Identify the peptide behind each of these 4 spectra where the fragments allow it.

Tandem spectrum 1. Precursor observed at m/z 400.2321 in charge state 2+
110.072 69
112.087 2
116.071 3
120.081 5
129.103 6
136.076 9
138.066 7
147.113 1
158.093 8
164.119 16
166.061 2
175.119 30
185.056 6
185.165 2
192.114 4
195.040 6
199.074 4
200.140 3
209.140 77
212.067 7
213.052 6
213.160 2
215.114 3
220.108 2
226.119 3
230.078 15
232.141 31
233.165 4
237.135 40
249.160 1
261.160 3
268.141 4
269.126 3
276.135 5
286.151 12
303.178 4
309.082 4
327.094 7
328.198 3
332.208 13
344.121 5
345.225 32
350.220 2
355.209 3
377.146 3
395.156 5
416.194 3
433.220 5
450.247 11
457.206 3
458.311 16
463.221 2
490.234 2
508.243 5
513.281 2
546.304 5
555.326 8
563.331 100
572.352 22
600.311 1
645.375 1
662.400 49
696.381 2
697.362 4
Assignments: {"110.072": "Imm-H", "112.087": "Imm-R-NH3", "120.081": "Imm-F", "158.093": "y1-NH3", "175.119": "y1", "185.165": "int(VL-CO)", "209.140": "a2", "213.160": "int(VL)", "233.165": "int(LF-CO)", "237.135": "b2", "261.160": "int(LF)", "276.135": "int(FQ)", "286.151": "y2-NH3", "303.178": "y2", "332.208": "b3-H2O", "350.220": "b3", "433.220": "y3-NH3", "450.247": "y3", "546.304": "y4-NH3", "563.331": "y4", "645.375": "y5-NH3", "662.400": "y5"}
Candidate: HVLFQR (0.99)
Mods: none; Calculated monoisotopic mass: 798.4501 Da

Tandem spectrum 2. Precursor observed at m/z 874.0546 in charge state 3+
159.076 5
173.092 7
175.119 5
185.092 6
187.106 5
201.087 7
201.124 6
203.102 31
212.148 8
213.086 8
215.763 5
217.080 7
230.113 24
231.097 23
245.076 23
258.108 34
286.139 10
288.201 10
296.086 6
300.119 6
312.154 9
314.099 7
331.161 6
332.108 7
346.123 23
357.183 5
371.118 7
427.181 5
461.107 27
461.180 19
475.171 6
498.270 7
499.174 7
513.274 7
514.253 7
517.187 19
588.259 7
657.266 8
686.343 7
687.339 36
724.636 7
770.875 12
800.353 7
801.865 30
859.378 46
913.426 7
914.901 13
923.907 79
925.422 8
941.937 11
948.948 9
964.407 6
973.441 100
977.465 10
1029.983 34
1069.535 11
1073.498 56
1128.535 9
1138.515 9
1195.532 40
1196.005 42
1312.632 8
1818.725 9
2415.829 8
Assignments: {"173.092": "int(EA-CO)", "175.119": "y1", "201.087": "int(EA)", "201.124": "int(SL)", "203.102": "a2", "213.086": "b2-H2O", "217.080": "int(ES)", "231.097": "b2", "245.076": "int(ED)", "288.201": "y2", "314.099": "int(DES-H2O)", "332.108": "int(DES)", "346.123": "b3", "475.171": "b4", "657.266": "b6-H2O", "687.339": "y11++", "801.865": "y13++", "859.378": "y14++", "914.901": "y15-H2O++", "923.907": "y15++", "973.441": "y16++", "1029.983": "y17++", "1073.498": "y18++", "1128.535": "y9-H2O", "1195.532": "y20++"}
Candidate: TEDESLVEN[Deamidated]NDNIDEEAREELR (0.95)
Mods: deamidation on N9; Calculated monoisotopic mass: 2619.1420 Da

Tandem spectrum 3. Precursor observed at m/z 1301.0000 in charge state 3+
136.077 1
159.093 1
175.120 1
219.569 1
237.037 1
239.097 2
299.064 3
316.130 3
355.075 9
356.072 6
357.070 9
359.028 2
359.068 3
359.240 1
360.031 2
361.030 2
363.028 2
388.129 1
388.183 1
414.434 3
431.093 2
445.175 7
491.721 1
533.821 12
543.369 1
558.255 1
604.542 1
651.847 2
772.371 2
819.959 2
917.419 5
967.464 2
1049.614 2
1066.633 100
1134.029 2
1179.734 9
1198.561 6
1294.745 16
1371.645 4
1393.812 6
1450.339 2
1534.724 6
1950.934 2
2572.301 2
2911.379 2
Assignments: {"136.077": "Imm-Y", "159.093": "Imm-W", "175.120": "y1", "316.130": "int(WE)", "359.240": "y3", "445.175": "int(WEE)", "533.821": "y10++", "543.369": "y5", "917.419": "b17-H2O++", "967.464": "b18-NH3++", "1049.614": "y10-NH3", "1066.633": "y10", "1179.734": "y11", "1294.745": "y12", "1371.645": "b13", "1393.812": "y13", "1534.724": "b14", "1950.934": "b18"}
Candidate: DALSISNAHTVDFYTESVWEELVDLPPETVLAALR (0.90)
Mods: none; Calculated monoisotopic mass: 3899.9469 Da

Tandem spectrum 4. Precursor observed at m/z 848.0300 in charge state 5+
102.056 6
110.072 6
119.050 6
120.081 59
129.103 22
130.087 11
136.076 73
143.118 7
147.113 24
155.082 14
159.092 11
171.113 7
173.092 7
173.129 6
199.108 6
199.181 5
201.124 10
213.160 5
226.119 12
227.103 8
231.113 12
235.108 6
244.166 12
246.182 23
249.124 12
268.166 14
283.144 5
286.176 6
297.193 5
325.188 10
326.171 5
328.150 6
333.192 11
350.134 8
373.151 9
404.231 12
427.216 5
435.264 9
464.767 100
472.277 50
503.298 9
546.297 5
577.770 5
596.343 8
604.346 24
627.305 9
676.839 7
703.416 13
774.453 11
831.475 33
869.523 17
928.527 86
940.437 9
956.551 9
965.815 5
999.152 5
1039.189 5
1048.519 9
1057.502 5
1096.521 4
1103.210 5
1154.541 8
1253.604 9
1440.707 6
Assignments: {"102.056": "Imm-E", "120.081": "Imm-F", "129.103": "y1-H2O", "130.087": "y1-NH3", "136.076": "Imm-Y", "143.118": "int(AV-CO)", "147.113": "y1", "155.082": "int(PG)", "159.092": "Imm-W", "171.113": "int(AV)", "173.092": "int(AT)", "173.129": "int(TV-CO)", "199.108": "int(PT)", "201.124": "int(TV)", "213.160": "int(LV)", "226.119": "int(PGA)", "268.166": "int(ATL-H2O)", "286.176": "int(ATL)", "325.188": "int(PGAV)", "333.192": "y2", "350.134": "int(SDF)", "404.231": "y3", "464.767": "y9++", "503.298": "y4", "546.297": "y10++", "604.346": "y5", "703.416": "y6", "774.453": "y7", "831.475": "y8", "928.527": "y9", "1440.707": "y13"}
Candidate: ANPTVTLFPPSSEELQANKATLVC[Carbamidomethyl]LISDFYPGAVTVAWK selected as M+1 (0.40); alternatively ANPTVTLFPPSSEELQAN[Deamidated]KATLVC[Carbamidomethyl]LISDFYPGAVTVAWK (0.20); alternatively ANPTVTLFPPSSEELQ[Deamidated]ANKATLVC[Carbamidomethyl]LISDFYPGAVTVAWK (0.15); alternatively AN[Deamidated]PTVTLFPPSSEELQANKATLVC[Carbamidomethyl]LISDFYPGAVTVAWK (0.15)

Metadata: The sample was sourced from Homo sapiens. The peptides come from proteins digested with trypsin. Fragmentation type: HCD.